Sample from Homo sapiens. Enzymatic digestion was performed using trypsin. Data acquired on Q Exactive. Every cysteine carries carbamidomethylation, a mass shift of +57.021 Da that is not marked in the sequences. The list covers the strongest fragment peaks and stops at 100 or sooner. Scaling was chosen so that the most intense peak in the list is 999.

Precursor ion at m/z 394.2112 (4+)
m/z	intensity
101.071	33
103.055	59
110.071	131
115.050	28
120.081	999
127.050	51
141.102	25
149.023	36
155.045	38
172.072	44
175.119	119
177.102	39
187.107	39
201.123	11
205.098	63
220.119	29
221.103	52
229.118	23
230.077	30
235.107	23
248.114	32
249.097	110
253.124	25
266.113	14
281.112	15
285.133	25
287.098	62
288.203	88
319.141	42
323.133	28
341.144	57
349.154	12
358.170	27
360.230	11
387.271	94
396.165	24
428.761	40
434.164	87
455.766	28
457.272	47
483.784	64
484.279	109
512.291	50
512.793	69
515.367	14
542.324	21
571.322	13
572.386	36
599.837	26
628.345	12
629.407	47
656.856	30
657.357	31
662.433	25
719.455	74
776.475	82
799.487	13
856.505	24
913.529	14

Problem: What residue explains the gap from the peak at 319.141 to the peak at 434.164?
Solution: The two peaks differ by 115.023; this matches aspartate (D), residue mass 115.027.

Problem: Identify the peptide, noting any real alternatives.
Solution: FGNDVQHFK(+114.04)VLR, confident

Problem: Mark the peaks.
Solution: 175.119: y(1)+, 288.203: y(2)+, 387.271: y(3)+, 629.407: y(4)+, 776.475: y(5)+, 913.529: y(6)+, 457.272: y(6)++, 628.345: y(9)++, 205.098: b(2)+, 319.141: b(3)+, 434.164: b(4)+, 512.793: y(7)-NH3++, 177.102: a(2)+, 172.072: internal-GN, 230.077: internal-ND, 285.133: internal-HF, 287.098: internal-GND, 101.071: Q immonium, 110.071: H immonium, 120.081: F immonium

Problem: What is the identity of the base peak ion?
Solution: m/z 120.081: F immonium, the immonium ion of phenylalanine.